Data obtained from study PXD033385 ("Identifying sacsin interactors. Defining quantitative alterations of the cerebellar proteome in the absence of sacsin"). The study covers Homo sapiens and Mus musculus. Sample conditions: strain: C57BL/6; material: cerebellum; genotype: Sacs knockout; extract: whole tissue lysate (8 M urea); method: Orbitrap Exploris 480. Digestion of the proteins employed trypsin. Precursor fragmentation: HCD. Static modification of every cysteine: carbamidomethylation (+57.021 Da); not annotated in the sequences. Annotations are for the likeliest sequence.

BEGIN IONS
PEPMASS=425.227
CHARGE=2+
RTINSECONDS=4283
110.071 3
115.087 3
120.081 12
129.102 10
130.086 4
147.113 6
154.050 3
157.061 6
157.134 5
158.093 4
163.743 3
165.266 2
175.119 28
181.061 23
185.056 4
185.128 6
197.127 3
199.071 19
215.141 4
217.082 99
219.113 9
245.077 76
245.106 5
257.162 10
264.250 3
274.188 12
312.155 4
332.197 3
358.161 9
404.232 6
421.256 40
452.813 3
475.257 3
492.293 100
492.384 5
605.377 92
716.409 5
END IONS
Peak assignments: [(175.119, "y1 +R"), (274.188, "y2 +V"), (421.256, "y3 +F"), (492.293, "y4 +A"), (605.377, "y5 +L"), (245.077, "b2 +DE"), (358.161, "b3 +L"), (158.093, "y1-NH3"), (257.162, "y2-NH3"), (404.232, "y3-NH3"), (716.409, "y6-H2O"), (217.082, "a2"), (157.134, "internal LA-CO"), (185.128, "internal LA"), (219.113, "internal AF"), (332.197, "internal LAF"), (120.081, "immonium F")]
Candidates, best first:
* DELAFVR, very strong
Molecular formula: C38H60N10O12
Theoretical neutral mass: 848.4392 Da
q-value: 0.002
Measured neutral mass: 848.439 Da